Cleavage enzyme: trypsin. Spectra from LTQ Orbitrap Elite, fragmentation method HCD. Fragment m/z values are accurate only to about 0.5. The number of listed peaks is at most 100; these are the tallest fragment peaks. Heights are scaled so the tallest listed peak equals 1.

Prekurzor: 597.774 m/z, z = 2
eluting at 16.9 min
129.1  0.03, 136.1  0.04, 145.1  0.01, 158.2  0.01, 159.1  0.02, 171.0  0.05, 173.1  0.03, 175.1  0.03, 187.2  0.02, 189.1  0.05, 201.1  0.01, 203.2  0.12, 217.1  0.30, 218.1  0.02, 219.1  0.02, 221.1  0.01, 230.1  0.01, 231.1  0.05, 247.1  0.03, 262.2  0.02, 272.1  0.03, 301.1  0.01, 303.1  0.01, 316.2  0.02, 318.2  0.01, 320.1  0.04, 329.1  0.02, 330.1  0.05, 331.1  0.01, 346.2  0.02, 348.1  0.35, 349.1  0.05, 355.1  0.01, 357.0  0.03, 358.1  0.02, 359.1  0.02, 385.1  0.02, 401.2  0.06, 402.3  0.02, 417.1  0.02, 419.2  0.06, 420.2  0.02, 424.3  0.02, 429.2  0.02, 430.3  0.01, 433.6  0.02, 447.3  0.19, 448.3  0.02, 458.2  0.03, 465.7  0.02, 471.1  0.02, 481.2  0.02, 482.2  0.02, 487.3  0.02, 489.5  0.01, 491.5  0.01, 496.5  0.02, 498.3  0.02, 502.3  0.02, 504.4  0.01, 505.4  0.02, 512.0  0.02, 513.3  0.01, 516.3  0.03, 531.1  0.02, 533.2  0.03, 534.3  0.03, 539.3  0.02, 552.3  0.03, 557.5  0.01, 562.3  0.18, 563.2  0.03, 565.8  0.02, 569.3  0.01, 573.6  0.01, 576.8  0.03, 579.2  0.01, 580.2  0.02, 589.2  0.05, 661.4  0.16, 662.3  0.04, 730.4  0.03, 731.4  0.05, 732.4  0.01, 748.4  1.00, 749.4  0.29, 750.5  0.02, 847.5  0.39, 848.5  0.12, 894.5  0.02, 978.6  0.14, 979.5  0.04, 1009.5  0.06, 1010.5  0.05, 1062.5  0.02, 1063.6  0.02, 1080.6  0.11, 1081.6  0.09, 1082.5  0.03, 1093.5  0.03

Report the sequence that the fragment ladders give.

The precursor at m/z 597.774 with charge 2+ has a neutral mass of 1193.533 Da.

y ladder (C-terminus first), start = water + proton (19.018):
y1 175.1: +156.1 = R
y2 262.2: +87.1 = S
y ion 562.3: +300.1 = a gap that fits H + Y, or N + W (order open)
y ion 661.4: +99.1 = V
y ion 748.4: +87.0 = S
y ion 847.5: +99.1 = V
y ion 978.6: +131.1 = M
y ion 1093.5: +114.9 = D
Going from the last y ion to the whole peptide (MH+): 101.0 = T

With a proton (1.007) as the starting point, the b ladder from the N-terminus reads:
b2 217.1: +216.1 = a gap that fits C + L/I, or D + T, or E + S (order open)
b3 348.1: +131.0 = M
b ion 534.3: +186.2 = a gap that fits W, or A + D, or E + G, or S + V (order open)

That gives TDMVSV<300.1>SR; these steps do not settle the rest.

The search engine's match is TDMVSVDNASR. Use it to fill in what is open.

The gap of 300.1 is DNA, calculated 300.107.
Peptide mass: 1193.535 Da (calculated).

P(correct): 99%
Peak labels:
y(1) 175.1
y(2) 262.2
y(5) 562.3
y(6) 661.4
y(7) 748.4
y(8) 847.5
y(8)^2 424.3
y(9) 978.6
y(10) 1093.5
b(2) 217.1
b(3) 348.1
b(5) 534.3
y(7)-17 731.4
b(3)-18 330.1
b(5)-18 516.3
a(2) 189.1
a(3) 320.1
a(4) 419.2
y(4) or b(4) 447.3
y(5)+i 563.2
y(6)+i 662.3
y(7)-17+i 732.4
y(7)+i 749.4
y(8)+i 848.5
y(9)+i 979.5